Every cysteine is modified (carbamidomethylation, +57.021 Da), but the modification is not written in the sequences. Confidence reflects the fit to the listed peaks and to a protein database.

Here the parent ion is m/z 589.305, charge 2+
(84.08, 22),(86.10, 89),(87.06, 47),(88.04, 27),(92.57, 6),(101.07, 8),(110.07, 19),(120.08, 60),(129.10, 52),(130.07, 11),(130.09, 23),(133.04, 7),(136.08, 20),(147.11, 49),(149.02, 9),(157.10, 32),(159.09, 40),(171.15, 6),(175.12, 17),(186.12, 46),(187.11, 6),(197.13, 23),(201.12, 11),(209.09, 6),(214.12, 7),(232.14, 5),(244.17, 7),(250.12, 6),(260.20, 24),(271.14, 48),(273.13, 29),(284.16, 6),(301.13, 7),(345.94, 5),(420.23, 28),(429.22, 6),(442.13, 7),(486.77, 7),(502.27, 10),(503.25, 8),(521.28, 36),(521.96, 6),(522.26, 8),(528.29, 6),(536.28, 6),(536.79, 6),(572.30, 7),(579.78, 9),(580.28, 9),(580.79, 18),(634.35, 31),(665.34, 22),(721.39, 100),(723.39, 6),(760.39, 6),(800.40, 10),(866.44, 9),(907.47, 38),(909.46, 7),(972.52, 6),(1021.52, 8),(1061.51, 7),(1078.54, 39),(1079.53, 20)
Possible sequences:
  VGNWSLTCLK (almost certain)
Modifications: only the fixed ones
Backbone bonds with an ion: 9 of 9
Source protein: E3 ubiquitin-protein ligase HECTD1 (HECTD1, Q9ULT8)
Organism: Homo sapiens
Precursor neutral mass: 1176.595 Da
Matched peaks: 721.39 (y6) | 86.10 (Imm-L/I) | 129.10 (a2) | 147.11 (y1) | 271.14 (b3) | 87.06 (Imm-N) | 159.09 (Imm-W) | 1078.54 (y9) | 907.47 (y7) | 521.28 (y4) | 157.10 (b2) | 634.35 (y5) | 273.13 (int NW-CO) | 420.23 (y3) | 260.20 (y2) | 130.09 (y1-NH3) | 84.08 (Imm-K-NH3) | 580.79 (precursor-NH3²⁺) | 201.12 (int SL) | 1021.52 (y8) | 1061.51 (y9-NH3) | 133.04 (Imm-C(cam)) | 301.13 (int NW)

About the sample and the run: The sample was taken from Homo sapiens. Experimental condition: run type: fraction series; strain: Hep3B; material: cells; health: hepatocellular carcinoma; method: Q Exactive, data-dependent LC-MS/MS; fraction: fraction 14. Acquired with HCD fragmentation.